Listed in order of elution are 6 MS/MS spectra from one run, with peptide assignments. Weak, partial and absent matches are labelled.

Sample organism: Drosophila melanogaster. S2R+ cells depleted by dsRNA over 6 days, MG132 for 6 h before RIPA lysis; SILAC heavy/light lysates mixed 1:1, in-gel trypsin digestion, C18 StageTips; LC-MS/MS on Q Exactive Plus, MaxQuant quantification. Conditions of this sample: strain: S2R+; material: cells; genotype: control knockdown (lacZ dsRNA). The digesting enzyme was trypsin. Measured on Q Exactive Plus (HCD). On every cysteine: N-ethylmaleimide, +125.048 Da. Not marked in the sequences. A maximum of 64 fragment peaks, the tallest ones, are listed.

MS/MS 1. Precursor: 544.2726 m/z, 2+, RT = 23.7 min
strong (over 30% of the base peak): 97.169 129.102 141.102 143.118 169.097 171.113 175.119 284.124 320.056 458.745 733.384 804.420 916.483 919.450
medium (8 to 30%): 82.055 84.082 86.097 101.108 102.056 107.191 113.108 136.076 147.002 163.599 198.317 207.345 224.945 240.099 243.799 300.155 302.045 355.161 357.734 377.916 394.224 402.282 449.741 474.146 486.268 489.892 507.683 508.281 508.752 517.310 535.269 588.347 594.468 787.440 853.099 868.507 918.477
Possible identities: {"(+26)-AADASEDVKR": "60%"}
Annotated peaks: 175.119 -> y1; 402.282 -> y3; 517.310 -> y4; 733.384 -> y6; 804.420 -> y7; 919.450 -> y8; 169.097 -> b2; 284.124 -> b3; 355.161 -> b4; 141.102 -> a2; 535.269 -> precursor-H2O²⁺; 84.082 -> imm(K-NH3); 101.108 -> imm(K); 102.056 -> imm(E)

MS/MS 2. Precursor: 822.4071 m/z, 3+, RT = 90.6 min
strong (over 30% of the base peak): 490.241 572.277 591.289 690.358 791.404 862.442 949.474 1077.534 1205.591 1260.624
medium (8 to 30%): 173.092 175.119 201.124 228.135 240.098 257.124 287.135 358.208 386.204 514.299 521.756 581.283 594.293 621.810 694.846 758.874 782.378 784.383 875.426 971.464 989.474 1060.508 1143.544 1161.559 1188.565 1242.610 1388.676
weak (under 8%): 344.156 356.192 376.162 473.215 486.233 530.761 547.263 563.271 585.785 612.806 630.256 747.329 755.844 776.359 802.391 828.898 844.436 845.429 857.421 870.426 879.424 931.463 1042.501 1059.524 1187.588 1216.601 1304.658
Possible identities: {"TANVKPM(ox)SGSATVQQSATVTPW(diox)R": "90%"}
Formula: C103H169N31O37S | Cleavages seen: 16 of 22 | From protein: Nucleoprotein TPR (Mgtor, A1Z8P9) | Organism: Drosophila melanogaster
Annotated peaks: 175.119 -> y1; 490.241 -> y3; 591.289 -> y4; 690.358 -> y5; 791.404 -> y6; 862.442 -> y7; 949.474 -> y8; 1077.534 -> y9; 1205.591 -> y10; 1304.658 -> y11; 173.092 -> b2; 287.135 -> b3; 386.204 -> b4; 514.299 -> b5; 989.474 -> b10; 1060.508 -> b11; 530.761 -> b11²⁺; 1161.559 -> b12; 581.283 -> b12²⁺; 1260.624 -> b13; 1388.676 -> b14; 694.846 -> b14²⁺; 758.874 -> b15²⁺; 802.391 -> b16²⁺; 376.162 -> y2-NH3; 473.215 -> y3-NH3; 844.436 -> y7-H2O; 931.463 -> y8-H2O; 1059.524 -> y9-H2O; 1187.588 -> y10-H2O; 1188.565 -> y10-NH3; 594.293 -> y10-H2O²⁺; 971.464 -> b10-H2O; 486.233 -> b10-H2O²⁺; 1042.501 -> b11-H2O; 521.756 -> b11-H2O²⁺; 1143.544 -> b12-H2O; 572.277 -> b12-H2O²⁺; 1242.610 -> b13-H2O; 621.810 -> b13-H2O²⁺; 828.898 -> b17-H2O²⁺; 879.424 -> b18-H2O²⁺; 358.208 -> a4; 201.124 -> int TV; 228.135 -> int VQ; 257.124 -> int QQ; 344.156 -> int QQS; 356.192 -> int VQQ

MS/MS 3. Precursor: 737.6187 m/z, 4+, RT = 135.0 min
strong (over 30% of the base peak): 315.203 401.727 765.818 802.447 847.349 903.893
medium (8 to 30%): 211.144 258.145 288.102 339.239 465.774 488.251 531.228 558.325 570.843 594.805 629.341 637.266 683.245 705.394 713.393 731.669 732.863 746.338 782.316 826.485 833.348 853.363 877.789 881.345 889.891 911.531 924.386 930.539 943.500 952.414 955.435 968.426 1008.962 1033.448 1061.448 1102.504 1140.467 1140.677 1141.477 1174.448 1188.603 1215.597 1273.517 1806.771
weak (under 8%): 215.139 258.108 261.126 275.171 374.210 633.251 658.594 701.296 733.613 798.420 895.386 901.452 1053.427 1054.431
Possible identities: {"SCTHEVAAHPDQEYIPLKPFSGVPAK at M+1": "99%"}
Formula: C133H200N34O40S | Cleavages seen: 17 of 25 | From protein: RNA helicase (Mtr4, Q9Y134) | Organism: Drosophila melanogaster
Annotated peaks: 315.203 -> y3; 558.325 -> y6; 705.394 -> y7; 802.447 -> y8; 401.727 -> y8²⁺; 930.539 -> y9; 465.774 -> y9²⁺; 1140.677 -> y11; 570.843 -> y11²⁺; 943.500 -> y17²⁺; 629.341 -> y17³⁺; 798.420 -> y22³⁺; 877.789 -> y24³⁺; 658.594 -> y24⁴⁺; 683.245 -> b5; 782.316 -> b6; 924.386 -> b8; 1061.448 -> b9; 531.228 -> b9²⁺; 1273.517 -> b11; 637.266 -> b11²⁺; 701.296 -> b12²⁺; 765.818 -> b13²⁺; 847.349 -> b14²⁺; 1806.771 -> b15; 903.893 -> b15²⁺; 952.414 -> b16²⁺; 1008.962 -> b17²⁺; 895.386 -> b15-NH3²⁺; 288.102 -> a2; 1033.448 -> a9; 732.863 -> precursor-H2O⁴⁺; 211.144 -> int IP; 258.108 -> int QE; 339.239 -> int PLK; 374.210 -> int YIP; 488.251 -> int PFSGV; 633.251 -> int PDQEY; 746.338 -> int PDQEYI

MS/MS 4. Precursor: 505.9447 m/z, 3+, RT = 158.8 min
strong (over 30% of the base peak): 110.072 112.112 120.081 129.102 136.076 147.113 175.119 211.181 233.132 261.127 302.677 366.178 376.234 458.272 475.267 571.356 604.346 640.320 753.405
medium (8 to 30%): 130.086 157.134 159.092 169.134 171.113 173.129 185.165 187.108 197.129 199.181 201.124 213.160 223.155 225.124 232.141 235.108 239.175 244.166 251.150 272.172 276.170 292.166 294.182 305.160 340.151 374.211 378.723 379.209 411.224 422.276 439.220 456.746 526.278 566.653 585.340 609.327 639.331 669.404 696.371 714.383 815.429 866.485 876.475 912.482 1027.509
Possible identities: {"(+26)-VLHIDPTEYKFK": "85%"}
Cleavages seen: 10 of 11 | From protein: Coatomer subunit alpha (alphaCOP, O77285) | Organism: Drosophila melanogaster
Annotated peaks: 147.113 -> y1; 294.182 -> y2; 422.276 -> y3; 585.340 -> y4; 714.383 -> y5; 815.429 -> y6; 912.482 -> y7; 456.746 -> y7²⁺; 1027.509 -> y8; 639.331 -> y10²⁺; 239.175 -> b2; 376.234 -> b3; 604.346 -> b5; 302.677 -> b5²⁺; 129.102 -> y1-H2O; 130.086 -> y1-NH3; 276.170 -> y2-H2O; 696.371 -> y5-H2O; 211.181 -> a2; 366.178 -> int HID; 110.072 -> imm(H); 120.081 -> imm(F); 136.076 -> imm(Y)

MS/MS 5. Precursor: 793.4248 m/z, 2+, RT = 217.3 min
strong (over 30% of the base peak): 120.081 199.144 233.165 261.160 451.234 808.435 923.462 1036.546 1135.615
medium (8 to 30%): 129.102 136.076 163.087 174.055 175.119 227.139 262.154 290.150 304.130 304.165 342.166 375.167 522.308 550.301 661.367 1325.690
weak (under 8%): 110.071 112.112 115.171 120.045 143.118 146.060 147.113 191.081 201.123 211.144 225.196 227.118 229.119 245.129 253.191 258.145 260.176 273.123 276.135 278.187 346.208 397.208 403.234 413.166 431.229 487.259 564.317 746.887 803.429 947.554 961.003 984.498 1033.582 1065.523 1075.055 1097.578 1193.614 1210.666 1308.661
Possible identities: {"FLW(kyn)VIDFPLFER": "90%"}
Formula: C80H112N16O18 | Cleavages seen: 10 of 11 | From protein: Aspartyl-tRNA synthetase, mitochondrial, isoform D (AspRS-m, M9PDL2) | Organism: Drosophila melanogaster
Annotated peaks: 175.119 -> y1; 304.165 -> y2; 564.317 -> y4; 661.367 -> y5; 808.435 -> y6; 923.462 -> y7; 1036.546 -> y8; 1325.690 -> y10; 261.160 -> b2; 451.234 -> b3; 550.301 -> b4; 1135.615 -> b9; 1308.661 -> y10-NH3; 233.165 -> a2; 522.308 -> a4; 201.123 -> int ID-CO; 211.144 -> int PL; 229.119 -> int ID; 245.129 -> int FP; 262.154 -> int W(kyn)V-CO; 290.150 -> int W(kyn)V; 403.234 -> int LW(kyn)V; 120.081 -> imm(F)

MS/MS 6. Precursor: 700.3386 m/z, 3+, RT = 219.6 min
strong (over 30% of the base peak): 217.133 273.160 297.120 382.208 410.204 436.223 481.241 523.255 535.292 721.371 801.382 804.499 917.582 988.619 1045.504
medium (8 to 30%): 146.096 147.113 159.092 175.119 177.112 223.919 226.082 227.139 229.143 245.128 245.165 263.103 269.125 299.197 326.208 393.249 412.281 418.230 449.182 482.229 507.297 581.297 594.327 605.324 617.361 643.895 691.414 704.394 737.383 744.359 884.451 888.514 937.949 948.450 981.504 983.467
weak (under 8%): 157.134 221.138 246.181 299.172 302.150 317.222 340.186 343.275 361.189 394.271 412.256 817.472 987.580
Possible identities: {"(+26)-VFYVWFDAPFGYVSM(ox)TK": "90%"}
Cleavages seen: 12 of 16 | From protein: Methionine--tRNA ligase, cytoplasmic (MetRS, A1ZBE9) | Organism: Drosophila melanogaster
Annotated peaks: 147.113 -> y1; 482.229 -> y4; 581.297 -> y5; 744.359 -> y6; 801.382 -> y7; 948.450 -> y8; 1045.504 -> y9; 523.255 -> y9²⁺; 273.160 -> b2; 436.223 -> b3; 535.292 -> b4; 721.371 -> b5; 983.467 -> b7; 418.230 -> y4-CH4SO; 737.383 -> y7-CH4SO; 884.451 -> y8-CH4SO; 981.504 -> y9-CH4SO; 245.165 -> a2; 507.297 -> a4; 217.133 -> int PF-CO; 245.128 -> int PF; 263.103 -> int FD; 302.150 -> int PFG; 449.182 -> int WFD; 159.092 -> imm(W)